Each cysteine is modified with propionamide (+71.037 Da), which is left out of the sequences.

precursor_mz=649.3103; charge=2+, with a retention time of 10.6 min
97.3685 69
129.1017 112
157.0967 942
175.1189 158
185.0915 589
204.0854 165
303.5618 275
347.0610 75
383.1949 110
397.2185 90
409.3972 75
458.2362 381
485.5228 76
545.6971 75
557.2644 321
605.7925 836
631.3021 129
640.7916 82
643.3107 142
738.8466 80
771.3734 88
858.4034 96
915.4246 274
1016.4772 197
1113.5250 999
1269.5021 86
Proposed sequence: SPPTGSQGQPGER (99%)
Mods: none; Elemental formula: C52H84N18O21; Theoretical neutral mass: 1296.6058 Da; Source protein: Tankyrase 1 binding protein 1 (TNKS1BP1, A0A3Q1N4H7); Residues: 1504-1516
Matched peaks: 157.0967: a2; 175.1189: y1; 185.0915: b2; 383.1949: b4; 458.2362: y4; 557.2644: y11²⁺; 605.7925: y12²⁺; 640.7916: precursor-NH3²⁺; 643.3107: y6; 771.3734: y7; 858.4034: y8; 915.4246: y9; 1016.4772: y10; 1113.5250: y11

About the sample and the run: The sample was taken from Bos taurus. The sample: strain: German Holstein; material: kidney cortex and medulla; medium: total mixed ration, 15% crude protein. The protease used was trypsin. The measurements were made on Q Exactive HF.